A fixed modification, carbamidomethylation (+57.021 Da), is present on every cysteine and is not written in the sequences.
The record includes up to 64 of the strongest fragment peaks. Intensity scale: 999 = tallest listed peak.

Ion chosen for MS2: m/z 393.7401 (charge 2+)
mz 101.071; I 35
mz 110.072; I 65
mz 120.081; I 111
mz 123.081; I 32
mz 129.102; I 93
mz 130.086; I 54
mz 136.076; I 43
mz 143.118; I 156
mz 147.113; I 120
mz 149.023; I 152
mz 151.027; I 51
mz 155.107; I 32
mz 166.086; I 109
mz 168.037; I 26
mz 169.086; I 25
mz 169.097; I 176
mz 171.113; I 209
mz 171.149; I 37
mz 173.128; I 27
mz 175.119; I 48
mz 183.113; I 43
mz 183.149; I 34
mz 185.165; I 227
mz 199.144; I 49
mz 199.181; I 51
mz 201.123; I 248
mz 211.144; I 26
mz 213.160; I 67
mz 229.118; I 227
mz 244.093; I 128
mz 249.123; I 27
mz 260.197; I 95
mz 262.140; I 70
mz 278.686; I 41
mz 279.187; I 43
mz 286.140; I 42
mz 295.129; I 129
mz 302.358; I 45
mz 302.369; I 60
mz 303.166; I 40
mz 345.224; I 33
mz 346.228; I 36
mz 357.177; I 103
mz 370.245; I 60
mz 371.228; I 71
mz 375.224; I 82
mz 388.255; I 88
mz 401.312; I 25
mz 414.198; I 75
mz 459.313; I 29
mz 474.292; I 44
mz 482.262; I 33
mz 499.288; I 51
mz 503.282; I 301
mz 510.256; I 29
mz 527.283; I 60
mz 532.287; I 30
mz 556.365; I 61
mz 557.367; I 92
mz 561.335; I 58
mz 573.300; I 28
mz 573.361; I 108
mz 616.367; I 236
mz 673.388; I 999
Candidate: LGIDQLK
Reliability: very high, 99%
Elemental formula: C35H63N9O11
Calculated monoisotopic mass: 785.4647 Da
Mass error: +1.2 ppm
Matched intensity: 58%
Bond coverage: 6 of 6
Stretches of unproven order: none
Interpreted peaks: 147.113 [y1] | 260.197 [y2] | 388.255 [y3] | 503.282 [y4] | 616.367 [y5] | 673.388 [y6] | 171.113 [b2] | 527.283 [b5] | 129.102 [y1-18] | 130.086 [y1-17] | 370.245 [y3-18] | 371.228 [y3-17] | 510.256 [b5-17] | 143.118 [a2] | 499.288 [a5] | 201.123 [ID-28 internal] | 229.118 [ID internal] | 244.093 [DQ internal] | 286.140 [GID internal] | 357.177 [IDQ internal] | 414.198 [GIDQ internal] | 101.071 [immonium Q]

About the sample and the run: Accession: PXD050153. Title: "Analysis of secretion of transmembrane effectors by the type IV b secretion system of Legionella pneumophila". The sample was obtained from Legionella pneumophila. The digestion used trypsin. Spectra were acquired by HCD fragmentation; the instrument was Q Exactive.